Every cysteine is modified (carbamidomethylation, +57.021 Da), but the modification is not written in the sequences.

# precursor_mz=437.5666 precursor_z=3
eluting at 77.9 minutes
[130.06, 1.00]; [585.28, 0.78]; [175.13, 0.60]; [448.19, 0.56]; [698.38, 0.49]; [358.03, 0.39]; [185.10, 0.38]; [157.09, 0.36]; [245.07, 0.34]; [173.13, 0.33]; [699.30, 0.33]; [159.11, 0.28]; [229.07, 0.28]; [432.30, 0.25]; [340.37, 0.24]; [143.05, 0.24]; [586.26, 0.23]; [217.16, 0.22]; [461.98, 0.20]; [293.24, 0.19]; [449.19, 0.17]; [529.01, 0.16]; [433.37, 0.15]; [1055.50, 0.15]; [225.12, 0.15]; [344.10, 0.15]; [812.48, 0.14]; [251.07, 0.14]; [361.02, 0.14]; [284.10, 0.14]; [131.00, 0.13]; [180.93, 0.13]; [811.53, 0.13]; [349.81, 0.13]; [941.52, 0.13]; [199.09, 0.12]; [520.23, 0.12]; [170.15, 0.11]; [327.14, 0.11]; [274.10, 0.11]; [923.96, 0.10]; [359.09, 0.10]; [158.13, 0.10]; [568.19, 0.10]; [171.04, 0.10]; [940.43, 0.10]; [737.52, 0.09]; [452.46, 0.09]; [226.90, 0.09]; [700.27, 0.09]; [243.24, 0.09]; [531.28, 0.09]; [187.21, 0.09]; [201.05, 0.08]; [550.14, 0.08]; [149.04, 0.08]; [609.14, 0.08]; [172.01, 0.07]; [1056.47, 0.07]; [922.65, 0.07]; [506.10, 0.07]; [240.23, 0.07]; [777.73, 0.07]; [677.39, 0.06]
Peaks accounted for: {"y1 +R": 175.13, "y3 +SW": 448.19, "y4 +H": 585.28, "y4++": 293.24, "y5 +L": 698.38, "y5++": 349.81, "y6 +I": 811.53, "y7 +E": 940.43, "y8 +D": 1055.50, "b2 +AA": 143.05, "b5++ +LDE": 251.07, "b8++ +ILH": 432.30, "y1-H2O": 157.09, "imm W": 159.11, "y3 iso1": 449.19, "y4 iso1": 586.26, "y8 iso1": 1056.47}
Ranking: {"AALDEILHSWR": "confident, 99%"}
Mods: none
Molecular formula: C59H91N17O17
Monoisotopic mass: 1309.6779 Da
Precursor error: +0.1 ppm
Matched intensity: 39%
Cleavages seen: 8 of 10
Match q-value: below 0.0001
Measured neutral mass: 1309.678 Da
Residues the ladder does not order: S9-W10

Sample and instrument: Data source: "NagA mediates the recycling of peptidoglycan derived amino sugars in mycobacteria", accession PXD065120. Biological source: Mycolicibacterium smegmatis. Recorded for this sample: material: whole cells; medium: Middlebrook 7H9; time: mid-exponential phase (OD600 0.8); genotype: nagA deletion mutant. For digestion, trypsin was used. These spectra were measured on Orbitrap Fusion. Low-resolution MS/MS; allow 0.5 m/z on fragment masses.